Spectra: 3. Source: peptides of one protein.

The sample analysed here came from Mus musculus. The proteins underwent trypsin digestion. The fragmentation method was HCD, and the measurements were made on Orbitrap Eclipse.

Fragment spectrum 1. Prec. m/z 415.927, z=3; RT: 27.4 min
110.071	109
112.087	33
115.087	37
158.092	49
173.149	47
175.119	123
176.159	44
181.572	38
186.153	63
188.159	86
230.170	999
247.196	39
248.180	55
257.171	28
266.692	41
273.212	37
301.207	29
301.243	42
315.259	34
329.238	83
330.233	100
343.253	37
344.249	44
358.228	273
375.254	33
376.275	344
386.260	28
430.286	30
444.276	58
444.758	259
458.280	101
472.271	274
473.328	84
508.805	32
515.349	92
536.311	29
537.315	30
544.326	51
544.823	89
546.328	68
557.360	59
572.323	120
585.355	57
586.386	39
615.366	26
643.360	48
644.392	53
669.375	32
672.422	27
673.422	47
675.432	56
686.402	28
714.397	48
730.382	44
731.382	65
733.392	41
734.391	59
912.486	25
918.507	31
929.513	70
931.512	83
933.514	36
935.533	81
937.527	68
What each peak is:
ion	m/z
Imm-R-NH3	112.087
whole tag	230.170
y2^2	266.692
a1	301.243
b1	329.238
y1	376.275
a2	430.286
b2	458.280
y2-NH3	515.349
a3	544.326
b3	572.323
y3-NH3	586.386
a4	615.366
b4	643.360
a5	686.402
b5	714.397
First choice: [+229.1629]-VENAARK[+229.1629] (confidence 99%)

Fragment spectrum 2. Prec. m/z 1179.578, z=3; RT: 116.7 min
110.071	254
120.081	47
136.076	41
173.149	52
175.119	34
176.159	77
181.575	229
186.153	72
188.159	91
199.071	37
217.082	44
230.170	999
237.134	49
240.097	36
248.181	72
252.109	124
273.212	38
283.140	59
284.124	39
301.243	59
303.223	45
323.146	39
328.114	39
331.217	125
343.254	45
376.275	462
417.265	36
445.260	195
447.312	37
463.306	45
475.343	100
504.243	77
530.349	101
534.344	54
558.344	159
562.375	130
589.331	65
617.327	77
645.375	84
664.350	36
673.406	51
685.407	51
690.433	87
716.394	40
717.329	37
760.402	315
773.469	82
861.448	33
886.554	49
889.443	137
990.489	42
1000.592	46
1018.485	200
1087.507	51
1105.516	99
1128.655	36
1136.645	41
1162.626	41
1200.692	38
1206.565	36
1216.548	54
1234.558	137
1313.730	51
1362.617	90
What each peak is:
ion	m/z
Imm-H	110.071
ES-H2O internal	199.071
ES internal	217.082
whole tag	230.170
VH internal	237.134
HN internal	252.109
a1	303.223
HNA internal	323.146
b1	331.217
y1	376.275
a2	417.265
b2	445.260
y2	475.343
a3	530.349
b3	558.344
y3	562.375
b4	645.375
y4-NH3	673.406
y4	690.433
b5	760.402
y5-CH4SO	773.469
a6	861.448
y6-CH4SO	886.554
b6	889.443
a7	990.489
y7-CH4SO	1000.592
b7	1018.485
b8-H2O	1087.507
b8	1105.516
y8-CH4SO	1128.655
a9	1206.565
b9-H2O	1216.548
b9	1234.558
y10-CH4SO	1313.730
b10	1362.617
First choice: [+229.1629]-TNISDEESEQATEM[+15.9949]LVHNAQNLM[+15.9949]QSVK[+229.1629] (confidence 99%)

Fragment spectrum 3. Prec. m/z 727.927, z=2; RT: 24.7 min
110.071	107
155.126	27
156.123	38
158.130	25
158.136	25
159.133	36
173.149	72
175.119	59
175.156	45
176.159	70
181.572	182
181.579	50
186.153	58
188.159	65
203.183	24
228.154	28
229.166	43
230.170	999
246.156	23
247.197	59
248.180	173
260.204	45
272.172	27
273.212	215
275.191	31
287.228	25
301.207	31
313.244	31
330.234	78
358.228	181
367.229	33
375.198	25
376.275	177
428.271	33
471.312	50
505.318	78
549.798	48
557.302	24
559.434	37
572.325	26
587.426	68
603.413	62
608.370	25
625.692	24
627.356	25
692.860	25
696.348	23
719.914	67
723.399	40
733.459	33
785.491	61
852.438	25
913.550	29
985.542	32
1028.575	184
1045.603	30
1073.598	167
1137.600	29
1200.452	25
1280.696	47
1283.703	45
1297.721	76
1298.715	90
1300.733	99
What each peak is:
ion	m/z
Imm-H	110.071
whole tag	230.170
a1	330.234
b1	358.228
y1	376.275
b2	471.312
y3	603.413
b3	608.370
b4	723.399
b5	852.438
First choice: [+229.1629]-QLHDEARK[+229.1629] (confidence 95%)

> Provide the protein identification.
Vinculin (Vcl, Q64727).

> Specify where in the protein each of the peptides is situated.
VENAARK (367-373), QLHDEARK (904-911), TNISDEESEQATEMLVHNAQNLMQSVK (1009-1035).

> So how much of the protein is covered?
4%, that is 42 of 1066 residues.